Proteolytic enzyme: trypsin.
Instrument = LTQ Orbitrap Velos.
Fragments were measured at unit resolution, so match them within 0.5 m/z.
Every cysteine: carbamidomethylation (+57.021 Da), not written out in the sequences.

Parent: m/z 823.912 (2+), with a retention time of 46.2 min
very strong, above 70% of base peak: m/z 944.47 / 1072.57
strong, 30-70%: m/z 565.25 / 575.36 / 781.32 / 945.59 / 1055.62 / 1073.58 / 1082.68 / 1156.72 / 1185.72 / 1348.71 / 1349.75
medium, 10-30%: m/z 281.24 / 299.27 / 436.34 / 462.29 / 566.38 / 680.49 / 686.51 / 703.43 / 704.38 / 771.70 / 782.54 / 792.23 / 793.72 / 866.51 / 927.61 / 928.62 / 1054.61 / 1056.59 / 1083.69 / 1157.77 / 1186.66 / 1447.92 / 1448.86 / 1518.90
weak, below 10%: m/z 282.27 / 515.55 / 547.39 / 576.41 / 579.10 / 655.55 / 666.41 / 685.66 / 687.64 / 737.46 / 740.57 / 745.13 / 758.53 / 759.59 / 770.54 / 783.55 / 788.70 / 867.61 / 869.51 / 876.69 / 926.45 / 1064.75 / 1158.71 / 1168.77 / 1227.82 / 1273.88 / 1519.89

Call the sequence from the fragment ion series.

Precursor record: m/z 823.912 | charge 2+ | neutral mass 1645.809 Da.

y series (read from the C-terminus; start 19.018, water plus a proton):
y? 436.34: +417.32 = a gap (residues unknown)
y? 565.25: +128.91 = E
y? 680.49: +115.24 = D
y? 781.32: +100.83 = T
y? 944.47: +163.15 = Y
y? 1072.57: +128.10 = K/Q
y? 1185.72: +113.15 = L/I
y? 1348.71: +162.99 = Y
y? 1447.92: +99.21 = V
y? 1518.90: +70.98 = A
Intact peptide (MH+) less the final y ion: 127.92 = K/Q

b series read N-terminus first; origin at a proton (1.007):
b? 299.27: +298.26 = a gap (residues unknown)
b? 462.29: +163.02 = Y
b? 575.36: +113.07 = L/I
b? 703.43: +128.07 = K/Q
b? 866.51: +163.08 = Y
b? 1082.68: +216.17 = a mass that would fit D + T, or E + S

These singly charged ions give only part of the sequence: (K/Q)AVYL(K/Q)YTDE[417.32]. Leu and Ile weigh the same, so both are written L.

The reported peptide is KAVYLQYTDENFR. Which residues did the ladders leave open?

NFR weighs 417.212, for the gap of 417.32.
The whole peptide comes to 1645.810 Da, against 1645.809 measured.

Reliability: firm
Interpreted peaks:
  436.34 y3+
  565.25 y4+
  680.49 y5+
  781.32 y6+
  944.47 y7+
  1072.57 y8+
  1185.72 y9+
  1348.71 y10+
  1447.92 y11+
  1518.90 y12+
  299.27 b3+
  462.29 b4+
  575.36 b5+
  703.43 b6+
  866.51 b7+
  1082.68 b9+
  926.45 y7-H2O+
  1168.77 y9-NH3+
  281.24 b3-H2O+
  685.66 b6-H2O+
  686.51 b6-NH3+
  1064.75 b9-H2O+
  547.39 a5+ or y4-H2O+
  1054.61 y8-H2O+ or a9+
  566.38 y4+ 13C
  576.41 b5+ 13C
  687.64 b6-NH3+ 13C
  704.38 b6+ 13C
  867.61 b7+ 13C
  945.59 y7+ 13C
  1073.58 y8+ 13C
  1083.69 b9+ 13C
  1186.66 y9+ 13C
  1349.75 y10+ 13C
  1519.89 y12+ 13C